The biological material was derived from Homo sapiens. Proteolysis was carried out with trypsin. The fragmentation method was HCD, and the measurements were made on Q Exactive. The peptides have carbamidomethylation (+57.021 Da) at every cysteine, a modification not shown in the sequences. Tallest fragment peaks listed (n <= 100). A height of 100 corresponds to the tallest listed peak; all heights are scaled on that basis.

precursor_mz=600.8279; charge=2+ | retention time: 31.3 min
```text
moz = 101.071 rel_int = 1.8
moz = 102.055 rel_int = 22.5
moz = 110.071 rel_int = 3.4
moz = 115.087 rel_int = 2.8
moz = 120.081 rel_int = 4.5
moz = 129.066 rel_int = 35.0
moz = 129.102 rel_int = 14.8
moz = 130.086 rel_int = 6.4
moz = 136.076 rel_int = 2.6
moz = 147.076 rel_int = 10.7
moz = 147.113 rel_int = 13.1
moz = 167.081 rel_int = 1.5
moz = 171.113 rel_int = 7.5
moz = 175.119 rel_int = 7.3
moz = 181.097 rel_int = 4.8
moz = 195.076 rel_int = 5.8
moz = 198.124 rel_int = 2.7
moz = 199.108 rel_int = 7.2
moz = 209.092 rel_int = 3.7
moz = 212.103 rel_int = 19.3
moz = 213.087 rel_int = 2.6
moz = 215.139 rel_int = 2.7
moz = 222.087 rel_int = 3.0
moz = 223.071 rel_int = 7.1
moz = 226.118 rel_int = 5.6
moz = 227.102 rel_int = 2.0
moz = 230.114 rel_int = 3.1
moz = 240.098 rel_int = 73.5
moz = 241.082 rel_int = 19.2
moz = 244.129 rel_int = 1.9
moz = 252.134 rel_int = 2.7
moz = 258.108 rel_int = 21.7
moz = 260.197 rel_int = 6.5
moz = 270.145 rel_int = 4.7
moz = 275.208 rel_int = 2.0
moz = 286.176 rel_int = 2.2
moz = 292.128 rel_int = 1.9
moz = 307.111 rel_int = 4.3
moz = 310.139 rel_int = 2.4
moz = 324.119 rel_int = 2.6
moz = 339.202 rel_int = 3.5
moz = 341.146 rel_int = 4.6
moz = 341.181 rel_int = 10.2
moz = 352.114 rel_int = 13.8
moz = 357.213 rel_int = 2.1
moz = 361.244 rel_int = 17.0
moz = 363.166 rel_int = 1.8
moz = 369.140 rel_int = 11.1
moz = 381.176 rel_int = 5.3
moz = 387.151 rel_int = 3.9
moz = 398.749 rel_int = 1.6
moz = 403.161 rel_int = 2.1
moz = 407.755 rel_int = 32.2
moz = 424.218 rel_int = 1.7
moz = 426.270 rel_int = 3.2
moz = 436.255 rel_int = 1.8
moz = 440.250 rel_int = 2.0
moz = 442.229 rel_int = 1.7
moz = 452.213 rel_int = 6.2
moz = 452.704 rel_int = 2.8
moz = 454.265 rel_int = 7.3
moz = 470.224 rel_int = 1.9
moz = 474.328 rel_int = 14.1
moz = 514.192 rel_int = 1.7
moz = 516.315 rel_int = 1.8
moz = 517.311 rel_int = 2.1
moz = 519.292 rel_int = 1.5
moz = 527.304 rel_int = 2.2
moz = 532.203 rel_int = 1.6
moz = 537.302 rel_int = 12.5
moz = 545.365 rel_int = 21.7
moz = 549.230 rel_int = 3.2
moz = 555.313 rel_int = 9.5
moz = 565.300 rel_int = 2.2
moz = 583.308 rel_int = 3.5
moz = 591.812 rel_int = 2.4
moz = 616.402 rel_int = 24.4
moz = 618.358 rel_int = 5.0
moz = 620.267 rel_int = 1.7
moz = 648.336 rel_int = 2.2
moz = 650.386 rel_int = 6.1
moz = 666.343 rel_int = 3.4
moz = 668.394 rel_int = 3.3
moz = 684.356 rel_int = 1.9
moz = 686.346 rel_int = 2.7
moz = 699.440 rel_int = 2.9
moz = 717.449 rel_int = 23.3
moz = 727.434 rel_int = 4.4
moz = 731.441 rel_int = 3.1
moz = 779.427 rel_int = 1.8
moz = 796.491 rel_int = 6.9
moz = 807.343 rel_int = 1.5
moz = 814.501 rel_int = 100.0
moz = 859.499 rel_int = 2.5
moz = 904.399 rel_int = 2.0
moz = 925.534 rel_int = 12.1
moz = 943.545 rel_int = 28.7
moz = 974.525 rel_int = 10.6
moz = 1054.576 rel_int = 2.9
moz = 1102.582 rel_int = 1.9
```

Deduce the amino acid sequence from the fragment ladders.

A precursor at m/z 600.8279 with charge 2+ means a neutral mass of 1199.641 Da.

y ladder, read from the C-terminal end, beginning with water plus a proton (19.018):
y1 147.113: +128.095 = K
y2 260.197: +113.084 = L/I
y3 361.244: +101.047 = T
y4 474.328: +113.084 = L/I
y5 545.365: +71.037 = A
y6 616.402: +71.037 = A
y7 717.449: +101.047 = T
y8 814.501: +97.052 = P
y9 943.545: +129.044 = E
Whole peptide (MH+) minus the last y ion: 257.10 = perhaps A + W, or E + Q (order unknown)

b series, reading in from the N-terminus, initial value a proton (1.007):
b2 258.108: +257.101 = perhaps A + W, or C(+57.02) + P, or E + Q (order unknown)
b3 387.151: +129.043 = E

Result: [257.101 Da]EPTAALTLK, incomplete where a mass is shown. L = Leu or Ile.

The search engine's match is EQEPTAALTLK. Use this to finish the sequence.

257.101: EQ, 257.101 by calculation
The peptide's calculated mass is 1199.640 Da.

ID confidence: 99%
Explained peaks:
814.50	y8
240.10	b2-H2O
407.76	y8²⁺
943.55	y9
616.40	y6
717.45	y7
102.06	a1
258.11	b2
545.37	y5
241.08	b2-NH3
361.24	y3
129.10	y1-H2O
474.33	y4
147.11	y1
925.53	y9-H2O
369.14	b3-H2O
341.18	PTAA internal
555.31	PTAALT internal
171.11	PT-CO internal
454.27	PTAAL internal
199.11	PT internal
796.49	y8-H2O
260.20	y2
130.09	y1-NH3
226.12	TAA-H2O internal
181.10	PT-H2O internal
270.15	PTA internal
387.15	b3
209.09	EP-H2O internal
230.11	a2
1054.58	y10-NH3
699.44	y7-H2O
252.13	PTA-H2O internal
215.14	LT internal
527.30	y10-H2O²⁺
286.18	ALT internal
357.21	TAAL internal
227.10	EP internal
244.13	TAA internal
101.07	immonium Q
398.75	y8-H2O²⁺